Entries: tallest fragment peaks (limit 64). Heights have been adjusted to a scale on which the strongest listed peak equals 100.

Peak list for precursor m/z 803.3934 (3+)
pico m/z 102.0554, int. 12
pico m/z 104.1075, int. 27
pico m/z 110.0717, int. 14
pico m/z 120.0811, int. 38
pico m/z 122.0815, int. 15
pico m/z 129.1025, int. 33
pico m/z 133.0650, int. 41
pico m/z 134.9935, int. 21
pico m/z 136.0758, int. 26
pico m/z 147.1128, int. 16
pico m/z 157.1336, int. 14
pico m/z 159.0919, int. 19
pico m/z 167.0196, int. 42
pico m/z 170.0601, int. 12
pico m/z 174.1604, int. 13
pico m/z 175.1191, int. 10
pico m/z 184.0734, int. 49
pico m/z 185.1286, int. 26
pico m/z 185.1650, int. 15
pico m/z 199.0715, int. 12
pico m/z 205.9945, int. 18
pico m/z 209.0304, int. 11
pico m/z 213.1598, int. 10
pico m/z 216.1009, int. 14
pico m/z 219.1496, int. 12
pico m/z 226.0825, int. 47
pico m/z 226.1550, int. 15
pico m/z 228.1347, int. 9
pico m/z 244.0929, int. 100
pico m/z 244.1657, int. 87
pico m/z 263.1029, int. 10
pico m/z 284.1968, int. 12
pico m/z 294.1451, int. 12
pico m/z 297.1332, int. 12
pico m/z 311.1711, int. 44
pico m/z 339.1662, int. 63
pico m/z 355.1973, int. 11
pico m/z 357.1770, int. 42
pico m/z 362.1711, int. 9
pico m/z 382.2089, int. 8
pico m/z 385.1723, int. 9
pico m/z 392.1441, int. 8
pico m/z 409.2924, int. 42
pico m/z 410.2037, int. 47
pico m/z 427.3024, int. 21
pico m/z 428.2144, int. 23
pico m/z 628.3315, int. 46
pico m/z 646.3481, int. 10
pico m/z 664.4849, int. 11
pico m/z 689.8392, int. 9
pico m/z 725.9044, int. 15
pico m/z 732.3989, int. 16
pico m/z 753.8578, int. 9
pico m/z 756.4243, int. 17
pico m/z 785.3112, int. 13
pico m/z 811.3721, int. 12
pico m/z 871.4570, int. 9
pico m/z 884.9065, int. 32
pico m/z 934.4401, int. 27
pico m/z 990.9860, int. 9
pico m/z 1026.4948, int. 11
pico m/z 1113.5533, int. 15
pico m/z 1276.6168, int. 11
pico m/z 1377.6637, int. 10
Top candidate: ENIAIVFDETYNQDKPASEPK
How sure: very strong, 99%
Modified residues: none
Formula: C106H162N26O38
Error: +1.7 ppm
Share of listed intensity explained: 63%
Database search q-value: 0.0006
Order not shown by the fragments: E1-N2, N12-Q13, P16-E19
Assignments:
pico m/z 102.0554, int. 12 "a1"
pico m/z 104.1075, int. 27 "?"
pico m/z 110.0717, int. 14 "?"
pico m/z 120.0811, int. 38 "Imm-F"
pico m/z 122.0815, int. 15 "?"
pico m/z 129.1025, int. 33 "y1-H2O"
pico m/z 133.0650, int. 41 "?"
pico m/z 134.9935, int. 21 "?"
pico m/z 136.0758, int. 26 "Imm-Y"
pico m/z 147.1128, int. 16 "y1"
pico m/z 157.1336, int. 14 "int(IA-CO)"
pico m/z 159.0919, int. 19 "?"
pico m/z 167.0196, int. 42 "?"
pico m/z 170.0601, int. 12 "?"
pico m/z 174.1604, int. 13 "?"
pico m/z 175.1191, int. 10 "?"
pico m/z 184.0734, int. 49 "?"
pico m/z 185.1286, int. 26 "int(IA)"
pico m/z 185.1650, int. 15 "int(IV-CO)"
pico m/z 199.0715, int. 12 "?"
pico m/z 205.9945, int. 18 "?"
pico m/z 209.0304, int. 11 "?"
pico m/z 213.1598, int. 10 "int(IV)"
pico m/z 216.1009, int. 14 "a2"
pico m/z 219.1496, int. 12 "?"
pico m/z 226.0825, int. 47 "b2-H2O"
pico m/z 226.1550, int. 15 "y2-H2O"
pico m/z 228.1347, int. 9 "int(NI)"
pico m/z 244.0929, int. 100 "b2"
pico m/z 244.1657, int. 87 "y2"
pico m/z 263.1029, int. 10 "int(FD)"
pico m/z 284.1968, int. 12 "int(AIV)"
pico m/z 294.1451, int. 12 "?"
pico m/z 297.1332, int. 12 "?"
pico m/z 311.1711, int. 44 "?"
pico m/z 339.1662, int. 63 "b3-H2O"
pico m/z 355.1973, int. 11 "y3-H2O"
pico m/z 357.1770, int. 42 "b3"
pico m/z 362.1711, int. 9 "int(VFD)"
pico m/z 382.2089, int. 8 "?"
pico m/z 385.1723, int. 9 "int(PASE)"
pico m/z 392.1441, int. 8 "int(FDE)"
pico m/z 409.2924, int. 42 "?"
pico m/z 410.2037, int. 47 "b4-H2O"
pico m/z 427.3024, int. 21 "?"
pico m/z 428.2144, int. 23 "b4"
pico m/z 628.3315, int. 46 "y6"
pico m/z 646.3481, int. 10 "?"
pico m/z 664.4849, int. 11 "?"
pico m/z 689.8392, int. 9 "?"
pico m/z 725.9044, int. 15 "?"
pico m/z 732.3989, int. 16 "?"
pico m/z 753.8578, int. 9 "y13++"
pico m/z 756.4243, int. 17 "y7"
pico m/z 785.3112, int. 13 "?"
pico m/z 811.3721, int. 12 "y14++"
pico m/z 871.4570, int. 9 "y8"
pico m/z 884.9065, int. 32 "y15++"
pico m/z 934.4401, int. 27 "y16++"
pico m/z 990.9860, int. 9 "y17++"
pico m/z 1026.4948, int. 11 "y18++"
pico m/z 1113.5533, int. 15 "y10"
pico m/z 1276.6168, int. 11 "y11"
pico m/z 1377.6637, int. 10 "y12"

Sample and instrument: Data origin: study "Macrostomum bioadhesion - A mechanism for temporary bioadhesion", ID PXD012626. The material is from Macrostomum lignano. The sample: strain: DV1. Digestion protease: trypsin. Run on Q Exactive, fragmented with HCD.